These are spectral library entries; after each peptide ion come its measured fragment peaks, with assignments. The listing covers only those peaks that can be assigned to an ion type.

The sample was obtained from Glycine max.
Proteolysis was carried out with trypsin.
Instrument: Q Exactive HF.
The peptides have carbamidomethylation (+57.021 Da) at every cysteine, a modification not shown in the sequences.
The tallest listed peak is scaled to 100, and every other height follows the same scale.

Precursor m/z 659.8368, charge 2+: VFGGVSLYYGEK
102.0555=3.1 [imm. E]
120.0811=100.0 [imm. F]
129.1024=16.1 [y1-H2O]
130.0864=6.1 [y1-NH3]
136.0757=19.4 [imm. Y]
147.1129=10.9 [y1]
201.1238=5.1 [internal SL]
205.0962=4.7 [internal FG]
214.1187=3.1 [internal GGV]
219.1493=48.7 [a2]
247.1443=11.9 [b2]
262.1192=6.8 [internal FGG]
304.1649=3.3 [b3]
333.1814=9.9 [y3]
361.1847=5.4 [b4]
364.1858=3.3 [internal SLY]
496.2404=16.8 [y4]
772.3816=3.4 [y6]
859.4213=13.7 [y7]
1015.4997=3.9 [y9]
1072.5315=20.0 [y10]
1219.6029=4.1 [y11]
Conf.: firm

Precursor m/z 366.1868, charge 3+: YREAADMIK
84.0450=17.7 [imm. E-H2O]
84.0814=21.5 [imm. K-NH3]
86.0969=100.0 [imm. L/I]
88.0398=6.3 [imm. D]
102.0554=24.0 [imm. E]
104.0533=26.1 [imm. M]
129.1023=26.8 [y1-H2O]
130.0863=19.9 [y1-NH3]
136.0756=26.4 [imm. Y]
147.1128=32.5 [y1]
219.0800=7.3 [internal DM-CO]
247.0744=7.9 [internal DM]
260.1967=11.4 [y2]
303.1457=9.7 [b2-NH3]
320.1718=8.3 [b2]
449.2135=14.3 [b3]
492.2560=7.6 [a4]
506.2645=8.2 [y4]
520.2516=14.1 [b4]
Conf.: firm

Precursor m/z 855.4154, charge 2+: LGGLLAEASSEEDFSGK
120.0806=19.9 [imm. F]
129.1020=14.6 [y1-H2O]
143.1177=15.5 [a2]
147.1124=15.3 [y1]
171.1123=21.1 [b2]
200.1394=45.7 [a3]
228.1342=100.0 [b3]
291.1665=18.4 [y3]
313.2235=53.9 [a4]
341.2180=35.8 [b4]
438.2370=22.2 [y4]
898.3847=15.4 [y8]
985.4107=23.2 [y9]
1056.4496=30.7 [y10]
1185.4966=23.2 [y11]
1256.5344=44.6 [y12]
1369.6167=15.8 [y13]
Conf.: firm

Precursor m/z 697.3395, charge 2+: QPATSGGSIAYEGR
101.0714=16.6 [a1]
136.0758=28.4 [imm. Y]
145.0972=30.7 [internal AT-CO]
173.0919=21.7 [internal AT]
175.1183=48.2 [y1]
208.1085=90.9 [b2-H2O]
209.0913=22.1 [b2-NH3]
232.1399=79.7 [y2]
381.1756=17.8 [b4-NH3]
524.2444=20.5 [y4]
595.2831=32.6 [y5]
688.3290=56.4 [parent-H2O++]
708.3627=21.0 [y6]
852.4044=47.7 [y8]
909.4380=93.2 [y9]
996.4747=100.0 [y10]
1097.5092=48.8 [y11]
1150.5554=24.4 [y12-H2O]
1168.5364=57.1 [y12]
Conf.: firm

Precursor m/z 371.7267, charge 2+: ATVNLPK
70.0658=30.2 [imm. P]
72.0815=53.7 [imm. V]
74.0608=20.0 [imm. T]
84.0813=19.6 [imm. K-NH3]
86.0969=68.3 [imm. L/I]
129.1022=23.8 [y1-H2O]
130.0861=12.0 [y1-NH3]
145.0970=44.5 [a2]
147.1126=23.4 [y1]
155.0812=6.0 [b2-H2O]
173.0920=23.4 [b2]
173.1283=33.6 [internal TV-CO]
183.1126=10.6 [internal TV-H2O]
201.1231=10.4 [internal TV]
214.1184=20.3 [internal VN]
226.1548=14.4 [y2-H2O]
244.1653=100.0 [y2]
315.1649=10.2 [internal TVN]
357.2495=13.3 [y3]
454.2649=6.4 [y4-NH3]
471.2925=18.5 [y4]
570.3608=15.8 [y5]
Conf.: firm